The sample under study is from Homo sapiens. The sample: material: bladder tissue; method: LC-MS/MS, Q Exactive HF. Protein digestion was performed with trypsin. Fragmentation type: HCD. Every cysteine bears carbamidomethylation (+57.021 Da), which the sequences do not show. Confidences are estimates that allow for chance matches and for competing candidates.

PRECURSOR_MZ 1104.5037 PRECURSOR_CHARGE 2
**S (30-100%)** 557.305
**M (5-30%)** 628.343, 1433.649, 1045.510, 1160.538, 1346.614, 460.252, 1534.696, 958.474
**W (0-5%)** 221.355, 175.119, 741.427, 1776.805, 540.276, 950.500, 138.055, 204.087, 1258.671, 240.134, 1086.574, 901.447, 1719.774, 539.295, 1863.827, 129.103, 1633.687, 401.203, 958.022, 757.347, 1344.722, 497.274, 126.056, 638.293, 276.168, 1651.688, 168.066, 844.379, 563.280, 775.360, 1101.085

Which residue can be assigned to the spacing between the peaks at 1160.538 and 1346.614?
The match is tryptophan (W): gap 186.076, residue mass 186.079.

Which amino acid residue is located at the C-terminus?
R, that is, arginine.

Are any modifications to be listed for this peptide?
No.

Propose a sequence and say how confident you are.
GSLSSGGQTSWDSGCLAPPSTR
Conf.: confident

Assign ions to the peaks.
175.119 [y1+] | 240.134 [b3-H2O+] | 276.168 [y2+] | 460.252 [y4+] | 539.295 [y5-H2O+] | 540.276 [y5-NH3+] | 557.305 [y5+] | 628.343 [y6+] | 741.427 [y7+] | 757.347 [b9-H2O+] | 775.360 [b9+] | 844.379 [b10-H2O+] | 958.474 [y9+] | 1045.510 [y10+] | 1160.538 [y11+] | 1346.614 [y12+] | 1433.649 [y13+] | 1534.696 [y14+] | 1633.687 [b17-H2O+] | 1719.774 [y16+] | 1776.805 [y17+] | 1863.827 [y18+]